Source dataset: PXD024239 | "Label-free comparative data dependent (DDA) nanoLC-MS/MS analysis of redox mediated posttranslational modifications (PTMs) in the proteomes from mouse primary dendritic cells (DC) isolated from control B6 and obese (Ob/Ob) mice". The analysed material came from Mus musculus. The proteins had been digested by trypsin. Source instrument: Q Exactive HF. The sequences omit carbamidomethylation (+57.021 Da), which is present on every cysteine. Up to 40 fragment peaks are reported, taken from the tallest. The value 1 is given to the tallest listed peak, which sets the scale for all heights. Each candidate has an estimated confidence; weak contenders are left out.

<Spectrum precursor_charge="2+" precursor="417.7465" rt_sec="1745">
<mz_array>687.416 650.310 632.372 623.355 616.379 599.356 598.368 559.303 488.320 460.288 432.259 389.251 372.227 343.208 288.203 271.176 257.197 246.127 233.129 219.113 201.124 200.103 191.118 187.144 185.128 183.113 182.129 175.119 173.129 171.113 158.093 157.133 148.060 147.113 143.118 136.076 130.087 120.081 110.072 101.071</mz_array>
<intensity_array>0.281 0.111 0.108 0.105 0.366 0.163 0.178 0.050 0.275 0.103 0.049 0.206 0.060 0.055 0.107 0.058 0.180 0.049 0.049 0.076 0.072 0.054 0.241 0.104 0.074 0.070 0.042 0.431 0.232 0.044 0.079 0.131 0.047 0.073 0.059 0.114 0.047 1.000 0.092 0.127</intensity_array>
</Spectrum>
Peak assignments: 175.12 y1 +R, 288.20 y2 +L, 389.25 y3 +T, 488.32 y4 +V, 616.38 y5 +Q, 687.42 y6 +A, 219.11 b2 +FA, 158.09 y1-NH3, 271.18 y2-NH3, 372.23 y3-NH3, 598.37 y5-H2O, 599.36 y5-NH3, 191.12 a2, 173.13 internal VT-CO, 183.11 internal VT-H2O, 200.10 internal AQ, 201.12 internal VT, 101.07 immonium Q, 120.08 immonium F
Putative peptide: FAQVTLR
ID confidence: 99%
Mods: none
Chemical formula: C38H63N11O10
Theoretical neutral mass: 833.4759 Da
Mass error: +3.0 ppm
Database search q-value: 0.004
Measured neutral mass: 833.478 Da
Termini: one end was not made by the enzyme